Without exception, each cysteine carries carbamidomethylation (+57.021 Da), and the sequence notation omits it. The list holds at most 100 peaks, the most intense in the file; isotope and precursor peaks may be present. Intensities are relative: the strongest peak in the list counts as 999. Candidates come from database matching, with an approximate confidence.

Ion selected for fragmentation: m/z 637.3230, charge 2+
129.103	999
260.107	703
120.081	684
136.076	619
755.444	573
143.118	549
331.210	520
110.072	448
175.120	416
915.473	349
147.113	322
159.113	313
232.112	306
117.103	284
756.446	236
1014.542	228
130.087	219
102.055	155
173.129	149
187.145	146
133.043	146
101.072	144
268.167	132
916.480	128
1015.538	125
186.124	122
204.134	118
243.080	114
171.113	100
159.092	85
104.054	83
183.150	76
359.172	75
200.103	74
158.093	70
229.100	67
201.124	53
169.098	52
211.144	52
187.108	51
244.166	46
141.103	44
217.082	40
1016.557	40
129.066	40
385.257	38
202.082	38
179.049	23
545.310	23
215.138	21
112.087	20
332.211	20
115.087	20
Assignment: VCVCPIVDGVR
Posterior probability: 0.99
Mods: only the fixed ones; Formula: C53H92N16O16S2; Calculated monoisotopic mass: 1272.6319 Da; Bonds covered: 6 of 10
Peak labels:
112.087,imm. R-NH3
133.043,imm. C(cam)
158.093,y1-NH3
175.120,y1
232.112,a2
260.107,b2
331.210,y3
332.211,y3 M+1
359.172,b3
545.310,y5
755.444,y7
756.446,y7 M+1
915.473,y8
916.480,y8 M+1
1014.542,y9
1015.538,y9 M+1

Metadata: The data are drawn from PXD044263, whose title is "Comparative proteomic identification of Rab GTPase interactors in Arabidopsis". The specimen is from Arabidopsis thaliana. The proteins were cleaved with trypsin. Spectra from Q Exactive.